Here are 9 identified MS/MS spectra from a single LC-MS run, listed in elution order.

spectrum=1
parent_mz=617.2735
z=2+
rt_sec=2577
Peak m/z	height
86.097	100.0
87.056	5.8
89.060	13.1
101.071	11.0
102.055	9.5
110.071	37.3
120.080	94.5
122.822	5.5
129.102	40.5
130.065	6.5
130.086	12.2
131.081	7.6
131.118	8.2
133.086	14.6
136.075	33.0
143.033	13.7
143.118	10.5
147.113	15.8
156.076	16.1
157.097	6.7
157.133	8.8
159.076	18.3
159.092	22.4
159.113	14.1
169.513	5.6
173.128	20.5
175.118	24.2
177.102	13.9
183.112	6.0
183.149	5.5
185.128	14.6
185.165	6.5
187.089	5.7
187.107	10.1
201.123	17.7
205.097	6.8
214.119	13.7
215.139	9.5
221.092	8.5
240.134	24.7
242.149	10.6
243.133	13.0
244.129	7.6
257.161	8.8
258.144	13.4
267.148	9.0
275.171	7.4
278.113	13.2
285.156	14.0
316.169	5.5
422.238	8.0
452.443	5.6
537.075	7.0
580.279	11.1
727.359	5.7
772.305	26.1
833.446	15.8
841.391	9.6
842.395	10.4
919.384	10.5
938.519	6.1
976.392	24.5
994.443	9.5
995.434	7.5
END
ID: ASVGFGGSC[+45.9877]FQK - 90%
Neutral mass: 1232.532 Da
Annotated peaks: 147.113 [y1], 275.171 [y2], 422.238 [y3], 772.305 [y7], 919.384 [y8], 976.392 [y9], 159.076 [b2], 258.144 [b3], 129.102 [y1-H2O], 130.086 [y1-NH3], 257.161 [y2-H2O], 240.134 [b3-H2O], 131.081 [a2], 244.129 [int SVG], 101.071 [imm Q], 120.080 [imm F]

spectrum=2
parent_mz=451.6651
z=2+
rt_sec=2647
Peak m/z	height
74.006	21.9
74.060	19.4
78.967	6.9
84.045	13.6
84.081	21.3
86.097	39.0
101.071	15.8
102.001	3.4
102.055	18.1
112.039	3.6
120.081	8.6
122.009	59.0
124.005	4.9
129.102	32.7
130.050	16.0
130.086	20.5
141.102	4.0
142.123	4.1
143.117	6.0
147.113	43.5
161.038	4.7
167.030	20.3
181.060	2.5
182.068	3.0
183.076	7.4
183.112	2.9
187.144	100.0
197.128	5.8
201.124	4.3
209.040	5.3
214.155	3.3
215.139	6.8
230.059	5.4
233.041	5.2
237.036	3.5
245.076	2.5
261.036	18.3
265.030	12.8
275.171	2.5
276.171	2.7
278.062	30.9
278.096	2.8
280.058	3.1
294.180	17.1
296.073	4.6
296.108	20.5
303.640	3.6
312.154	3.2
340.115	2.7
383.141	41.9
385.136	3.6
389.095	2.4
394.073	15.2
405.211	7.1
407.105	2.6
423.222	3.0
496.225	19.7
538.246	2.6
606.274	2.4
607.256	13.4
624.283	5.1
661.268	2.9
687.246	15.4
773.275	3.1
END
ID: [+42.0106]-SC[+45.9877]QISC[+45.9877]K - 90%
Neutral mass: 901.316 Da
Annotated peaks: 147.113 [y1], 296.108 [y2], 383.141 [y3], 496.225 [y4], 624.283 [y5], 773.275 [y6], 130.050 [b1], 407.105 [b3], 129.102 [y1-H2O], 130.086 [y1-NH3], 606.274 [y5-H2O], 607.256 [y5-NH3], 303.640 [y5-H2O++], 261.036 [b2-H2O], 389.095 [b3-H2O], 102.055 [a1], 84.045 [imm Q-NH3], 84.081 [imm K-NH3], 86.097 [imm L/I], 101.071 [imm Q]

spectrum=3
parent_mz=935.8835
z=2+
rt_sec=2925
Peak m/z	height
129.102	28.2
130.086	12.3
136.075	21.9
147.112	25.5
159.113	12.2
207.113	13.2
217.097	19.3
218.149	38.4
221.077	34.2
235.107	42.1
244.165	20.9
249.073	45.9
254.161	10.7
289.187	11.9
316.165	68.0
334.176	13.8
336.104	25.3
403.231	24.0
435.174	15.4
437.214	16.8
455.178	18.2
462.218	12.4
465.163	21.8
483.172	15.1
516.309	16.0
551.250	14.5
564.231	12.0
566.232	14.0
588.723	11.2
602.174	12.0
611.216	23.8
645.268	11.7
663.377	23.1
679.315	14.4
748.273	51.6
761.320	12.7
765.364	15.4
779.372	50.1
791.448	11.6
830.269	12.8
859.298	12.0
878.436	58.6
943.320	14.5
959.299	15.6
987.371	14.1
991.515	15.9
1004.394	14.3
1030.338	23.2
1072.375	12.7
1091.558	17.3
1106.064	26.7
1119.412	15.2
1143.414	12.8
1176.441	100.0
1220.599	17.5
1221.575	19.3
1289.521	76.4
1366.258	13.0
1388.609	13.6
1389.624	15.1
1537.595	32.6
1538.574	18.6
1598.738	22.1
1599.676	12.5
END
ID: FSVC[+45.9877]VLGDQQHC[+45.9877]DEAK - 90%
Neutral mass: 1869.752 Da
Annotated peaks: 147.112 [y1], 218.149 [y2], 462.218 [y4], 611.216 [y5], 748.273 [y6], 1004.394 [y8], 1119.412 [y9], 1176.441 [y10], 588.723 [y10++], 1289.521 [y11], 645.268 [y11++], 1537.595 [y13], 235.107 [b2], 334.176 [b3], 483.172 [b4], 129.102 [y1-H2O], 130.086 [y1-NH3], 859.298 [y7-NH3], 987.371 [y8-NH3], 217.097 [b2-H2O], 316.165 [b3-H2O], 465.163 [b4-H2O], 564.231 [b5-H2O], 207.113 [a2], 455.178 [a4], 221.077 [int VC[+45.9877]-CO], 249.073 [int VC[+45.9877]], 336.104 [int SVC[+45.9877]], 435.174 [int SVC[+45.9877]V]

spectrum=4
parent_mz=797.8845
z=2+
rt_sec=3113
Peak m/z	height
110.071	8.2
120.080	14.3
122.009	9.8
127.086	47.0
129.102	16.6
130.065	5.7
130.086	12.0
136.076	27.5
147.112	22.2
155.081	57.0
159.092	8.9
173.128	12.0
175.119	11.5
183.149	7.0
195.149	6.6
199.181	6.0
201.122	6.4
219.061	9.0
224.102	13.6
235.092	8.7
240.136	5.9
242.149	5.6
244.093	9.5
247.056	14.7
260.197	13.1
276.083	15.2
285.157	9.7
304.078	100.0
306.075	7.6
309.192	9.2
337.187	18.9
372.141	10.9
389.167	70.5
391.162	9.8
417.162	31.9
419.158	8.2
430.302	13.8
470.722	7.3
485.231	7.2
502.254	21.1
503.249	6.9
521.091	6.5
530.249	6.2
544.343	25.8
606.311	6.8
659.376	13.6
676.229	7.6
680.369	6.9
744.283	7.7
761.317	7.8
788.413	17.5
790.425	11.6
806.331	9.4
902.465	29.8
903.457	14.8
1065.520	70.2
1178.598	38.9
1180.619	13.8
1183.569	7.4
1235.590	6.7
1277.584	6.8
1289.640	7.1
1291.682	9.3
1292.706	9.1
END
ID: GPC[+45.9877]IIYNEDNGIIK - 90%
Neutral mass: 1593.754 Da
Annotated peaks: 147.112 [y1], 260.197 [y2], 430.302 [y4], 544.343 [y5], 659.376 [y6], 788.413 [y7], 902.465 [y8], 1065.520 [y9], 1178.598 [y10], 1291.682 [y11], 155.081 [b2], 304.078 [b3], 417.162 [b4], 530.249 [b5], 129.102 [y1-H2O], 130.086 [y1-NH3], 127.086 [a2], 276.083 [a3], 389.167 [a4], 502.254 [a5], 219.061 [int PC[+45.9877]-CO], 244.093 [int NE], 247.056 [int PC[+45.9877]], 285.157 [int NGI], 136.076 [imm Y]

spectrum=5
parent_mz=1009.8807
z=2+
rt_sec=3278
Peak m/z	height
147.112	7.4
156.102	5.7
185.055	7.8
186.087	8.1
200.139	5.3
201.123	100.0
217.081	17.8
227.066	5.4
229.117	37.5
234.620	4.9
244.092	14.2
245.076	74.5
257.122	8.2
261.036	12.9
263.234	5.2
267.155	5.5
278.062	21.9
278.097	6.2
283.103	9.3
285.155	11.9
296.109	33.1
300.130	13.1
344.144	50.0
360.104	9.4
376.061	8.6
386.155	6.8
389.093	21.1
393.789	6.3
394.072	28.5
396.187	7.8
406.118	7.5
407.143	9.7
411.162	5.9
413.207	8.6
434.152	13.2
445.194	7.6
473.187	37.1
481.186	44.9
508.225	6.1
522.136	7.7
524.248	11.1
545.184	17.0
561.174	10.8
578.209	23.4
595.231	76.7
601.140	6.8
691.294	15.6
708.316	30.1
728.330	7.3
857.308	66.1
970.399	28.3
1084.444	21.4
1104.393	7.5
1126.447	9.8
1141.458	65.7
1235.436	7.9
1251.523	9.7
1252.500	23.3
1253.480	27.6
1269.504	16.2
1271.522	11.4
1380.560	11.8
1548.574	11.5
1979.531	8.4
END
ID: DIDEC[+45.9877]QQGNLC[+45.9877]INGQC[+45.9877]K - 90%
Neutral mass: 2017.747 Da
Annotated peaks: 147.112 [y1], 296.109 [y2], 481.186 [y4], 595.231 [y5], 708.316 [y6], 857.308 [y7], 970.399 [y8], 1084.444 [y9], 1141.458 [y10], 1269.504 [y11], 229.117 [b2], 344.144 [b3], 473.187 [b4], 278.097 [y2-H2O], 407.143 [y3-NH3], 578.209 [y5-NH3], 691.294 [y6-NH3], 1252.500 [y11-NH3], 1380.560 [y12-NH3], 201.123 [a2], 445.194 [a4], 186.087 [int QG], 217.081 [int DE-CO], 227.066 [int DE-H2O], 245.076 [int DE], 257.122 [int QQ], 278.062 [int C[+45.9877]Q], 285.155 [int GNL], 300.130 [int QGN], 376.061 [int DEC[+45.9877]-H2O], 394.072 [int DEC[+45.9877]], 406.118 [int C[+45.9877]QQ], 434.152 [int GNLC[+45.9877]]

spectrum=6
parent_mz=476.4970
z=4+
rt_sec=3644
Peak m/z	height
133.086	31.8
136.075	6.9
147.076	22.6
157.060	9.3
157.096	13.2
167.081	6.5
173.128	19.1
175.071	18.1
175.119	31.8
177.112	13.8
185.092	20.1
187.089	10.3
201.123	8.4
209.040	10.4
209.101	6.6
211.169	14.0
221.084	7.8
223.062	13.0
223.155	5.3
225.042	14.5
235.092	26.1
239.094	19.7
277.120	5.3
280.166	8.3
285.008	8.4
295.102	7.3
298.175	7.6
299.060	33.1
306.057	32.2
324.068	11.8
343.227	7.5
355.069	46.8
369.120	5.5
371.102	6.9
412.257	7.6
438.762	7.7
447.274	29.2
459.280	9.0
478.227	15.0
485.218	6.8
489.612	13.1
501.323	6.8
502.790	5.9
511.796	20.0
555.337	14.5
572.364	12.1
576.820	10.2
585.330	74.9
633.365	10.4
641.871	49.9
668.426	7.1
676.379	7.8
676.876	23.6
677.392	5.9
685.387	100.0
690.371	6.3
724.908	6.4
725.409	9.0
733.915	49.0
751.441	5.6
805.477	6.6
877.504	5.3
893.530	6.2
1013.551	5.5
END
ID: SSC[+45.9877]LPSIFEAHIAGLRR - 90%
Neutral mass: 1901.959 Da
Annotated peaks: 175.119 [y1], 501.323 [y4], 572.364 [y5], 343.227 [y6++], 447.274 [y8++], 511.796 [y9++], 585.330 [y10++], 641.871 [y11++], 685.387 [y12++], 733.915 [y13++], 489.612 [y13+++], 175.071 [b2], 324.068 [b3], 555.337 [y5-NH3], 668.426 [y6-NH3], 805.477 [y7-NH3], 438.762 [y8-NH3++], 502.790 [y9-H2O++], 576.820 [y10-NH3++], 633.365 [y11-NH3++], 676.379 [y12-H2O++], 676.876 [y12-NH3++], 724.908 [y13-H2O++], 157.060 [b2-H2O], 306.057 [b3-H2O], 147.076 [a2], 157.096 [int PS-CO], 167.081 [int PS-H2O], 173.128 [int SI-CO], 185.092 [int PS], 201.123 [int SI], 209.101 [int AH], 277.120 [int FE], 280.166 [int LPS-H2O], 298.175 [int LPS], 725.409 [y13-H2O++ 13C]

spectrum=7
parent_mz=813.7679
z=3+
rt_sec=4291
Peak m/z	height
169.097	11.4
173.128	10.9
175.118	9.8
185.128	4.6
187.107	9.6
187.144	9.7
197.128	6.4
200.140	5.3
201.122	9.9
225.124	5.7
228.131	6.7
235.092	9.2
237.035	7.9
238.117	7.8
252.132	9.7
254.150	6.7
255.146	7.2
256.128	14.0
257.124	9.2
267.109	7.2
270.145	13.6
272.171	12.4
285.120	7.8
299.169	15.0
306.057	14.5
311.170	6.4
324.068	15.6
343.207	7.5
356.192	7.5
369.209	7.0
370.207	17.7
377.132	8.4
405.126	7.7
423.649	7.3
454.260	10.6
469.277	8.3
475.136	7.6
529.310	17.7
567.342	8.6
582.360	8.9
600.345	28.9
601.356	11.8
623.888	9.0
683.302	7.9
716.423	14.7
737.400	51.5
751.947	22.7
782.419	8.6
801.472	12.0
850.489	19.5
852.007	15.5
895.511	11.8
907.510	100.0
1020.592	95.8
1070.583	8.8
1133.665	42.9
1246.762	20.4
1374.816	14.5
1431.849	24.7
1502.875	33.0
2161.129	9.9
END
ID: VSSC[+45.9877]LNSTVAGGALILGLHASVAPR - 90%
Neutral mass: 2438.282 Da
Annotated peaks: 175.118 [y1], 272.171 [y2], 343.207 [y3], 529.310 [y5], 600.345 [y6], 737.400 [y7], 369.209 [y7++], 850.489 [y8], 907.510 [y9], 454.260 [y9++], 1020.592 [y10], 1133.665 [y11], 567.342 [y11++], 1246.762 [y12], 623.888 [y12++], 1374.816 [y14], 1431.849 [y15], 716.423 [y15++], 1502.875 [y16], 751.947 [y16++], 801.472 [y17++], 852.007 [y18++], 895.511 [y19++], 187.107 [b2], 255.146 [y2-NH3], 169.097 [b2-H2O], 256.128 [b3-H2O], 405.126 [b4-H2O], 173.128 [int TV-CO], 185.128 [int AL], 201.122 [int TV], 237.035 [int SC[+45.9877]], 257.124 [int AGGA], 299.169 [int GGAL], 306.057 [int SSC[+45.9877]-H2O], 324.068 [int SSC[+45.9877]], 377.132 [int C[+45.9877]LN]

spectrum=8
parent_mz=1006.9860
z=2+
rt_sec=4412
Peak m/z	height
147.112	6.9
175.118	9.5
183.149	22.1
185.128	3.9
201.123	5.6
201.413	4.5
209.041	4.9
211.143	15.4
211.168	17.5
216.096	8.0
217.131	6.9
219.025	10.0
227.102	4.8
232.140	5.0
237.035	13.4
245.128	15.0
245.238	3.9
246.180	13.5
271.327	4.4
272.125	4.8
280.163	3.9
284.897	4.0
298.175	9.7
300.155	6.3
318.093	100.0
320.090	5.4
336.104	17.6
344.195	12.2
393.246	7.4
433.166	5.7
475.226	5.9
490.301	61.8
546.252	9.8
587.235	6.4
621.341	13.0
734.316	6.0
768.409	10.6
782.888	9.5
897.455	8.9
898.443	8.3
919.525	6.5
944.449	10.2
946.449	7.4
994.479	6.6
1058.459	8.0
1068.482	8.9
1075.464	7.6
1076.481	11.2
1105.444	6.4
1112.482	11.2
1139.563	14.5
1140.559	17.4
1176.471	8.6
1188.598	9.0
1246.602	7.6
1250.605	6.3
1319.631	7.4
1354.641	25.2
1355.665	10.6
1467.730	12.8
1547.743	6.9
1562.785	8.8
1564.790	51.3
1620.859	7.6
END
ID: C[+45.9877]SVLPLSQNQEFMPFVK - 90%
Neutral mass: 2011.957 Da
Annotated peaks: 147.112 [y1], 246.180 [y2], 393.246 [y3], 490.301 [y4], 621.341 [y5], 768.409 [y6], 897.455 [y7], 1139.563 [y9], 1354.641 [y11], 1467.730 [y12], 1564.790 [y13], 782.888 [y13++], 237.035 [b2], 336.104 [b3], 1250.605 [y10-NH3], 1547.743 [y13-NH3], 219.025 [b2-H2O], 318.093 [b3-H2O], 209.041 [a2], 183.149 [int LP-CO], 201.123 [int LS], 211.143 [int LP], 216.096 [int SQ], 217.131 [int PF-CO], 245.128 [int PF], 280.163 [int PLS-H2O], 298.175 [int PLS], 344.195 [int PFV], 1140.559 [y9 13C]

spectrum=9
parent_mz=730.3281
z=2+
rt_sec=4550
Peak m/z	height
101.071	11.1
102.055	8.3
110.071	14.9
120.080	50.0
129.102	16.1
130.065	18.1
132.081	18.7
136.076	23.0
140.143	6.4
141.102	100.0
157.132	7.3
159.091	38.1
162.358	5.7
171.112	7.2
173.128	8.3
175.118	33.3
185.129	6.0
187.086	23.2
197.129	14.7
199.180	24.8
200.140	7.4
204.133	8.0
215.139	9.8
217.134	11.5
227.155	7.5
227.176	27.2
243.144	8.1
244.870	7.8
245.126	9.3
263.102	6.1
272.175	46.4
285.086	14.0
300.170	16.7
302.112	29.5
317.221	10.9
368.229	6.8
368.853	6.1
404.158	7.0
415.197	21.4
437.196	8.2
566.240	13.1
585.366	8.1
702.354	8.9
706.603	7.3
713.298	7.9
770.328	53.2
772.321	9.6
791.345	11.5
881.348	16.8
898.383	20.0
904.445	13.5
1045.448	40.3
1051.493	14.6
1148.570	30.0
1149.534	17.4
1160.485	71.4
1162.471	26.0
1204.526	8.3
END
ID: LWDFQGFEC[+45.9877]IR - 90%
Neutral mass: 1458.642 Da
Annotated peaks: 175.118 [y1], 437.196 [y3], 566.240 [y4], 713.298 [y5], 770.328 [y6], 898.383 [y7], 1045.448 [y8], 1160.485 [y9], 300.170 [b2], 415.197 [b3], 881.348 [y7-NH3], 272.175 [a2], 263.102 [int DF], 302.112 [int WD], 101.071 [imm Q], 102.055 [imm E], 120.080 [imm F], 159.091 [imm W]

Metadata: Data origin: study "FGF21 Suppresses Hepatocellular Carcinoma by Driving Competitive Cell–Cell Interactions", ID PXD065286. This sample is of Canis lupus familiaris origin. The study asks how oncogenic hepatocytes trigger cell competition through FGF21, and whether S-nitrosylation of ASK1 drives this. This proteomics run maps S-nitrosylated cysteines on FLAG-tagged canine ASK1 from MDCK cells after tetracycline-induced Scrib knockdown. Conditions of this sample: strain: MDCK; material: cells; genotype: FLAG-tagged ASK1 stable expression with tetracycline-inducible Scrib shRNA; extract: biotin switch, anti-FLAG immunoprecipitation of ASK1, trypsin digest. The proteins were cleaved with trypsin. Mass spectrometer used: Q Exactive.